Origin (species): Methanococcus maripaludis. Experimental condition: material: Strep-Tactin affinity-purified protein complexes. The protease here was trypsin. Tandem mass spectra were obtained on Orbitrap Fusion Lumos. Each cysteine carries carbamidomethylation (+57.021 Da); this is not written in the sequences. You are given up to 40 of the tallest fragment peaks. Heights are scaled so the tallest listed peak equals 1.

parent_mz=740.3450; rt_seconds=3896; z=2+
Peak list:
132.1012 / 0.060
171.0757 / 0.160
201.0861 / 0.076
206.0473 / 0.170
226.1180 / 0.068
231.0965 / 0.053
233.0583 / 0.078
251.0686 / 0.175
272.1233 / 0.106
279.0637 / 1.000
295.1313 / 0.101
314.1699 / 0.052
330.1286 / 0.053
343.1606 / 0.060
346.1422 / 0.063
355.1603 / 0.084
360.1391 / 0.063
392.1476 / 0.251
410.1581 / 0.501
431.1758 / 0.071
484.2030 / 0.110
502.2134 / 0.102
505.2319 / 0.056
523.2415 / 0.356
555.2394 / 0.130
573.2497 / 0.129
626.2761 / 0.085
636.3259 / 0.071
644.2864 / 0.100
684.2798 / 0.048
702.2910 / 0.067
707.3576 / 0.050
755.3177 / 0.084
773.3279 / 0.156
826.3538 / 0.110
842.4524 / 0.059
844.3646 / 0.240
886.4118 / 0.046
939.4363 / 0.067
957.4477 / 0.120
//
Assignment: AATEEAAEALIDM[Dioxidation]L, probability 0.90
Modifications: dioxidation on M13
Elemental formula: C61H102N14O26S
Precursor mass error: -3.8 ppm
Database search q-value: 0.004
Observed mass: 1478.675 Da
Residues whose order the peaks leave open: A1-E5
Assigned peaks:
int(DM[Dioxidation]): 279.0637
y3: 410.1581
y4: 523.2415
y3-H2O: 392.1476
b9: 844.3646
int(DM[Dioxidation]-CO): 251.0686
b8: 773.3279
b6-H2O: 555.2394
b6: 573.2497
b10: 957.4477
b9-H2O: 826.3538
b5-H2O: 484.2030
int(EAA): 272.1233
b5: 502.2134
y2: 295.1313
b7: 644.2864
b7-H2O: 626.2761
b4-H2O: 355.1603
b8-H2O: 755.3177
int(EA): 201.0861
int(ATEE): 431.1758
y5: 636.3259
b3-H2O: 226.1180
b10-H2O: 939.4363
int(TEE): 360.1391
int(AAEA): 343.1606
y1: 132.1012
y4-H2O: 505.2319
int(TE): 231.0965
int(EEA): 330.1286
int(EAL): 314.1699
y6: 707.3576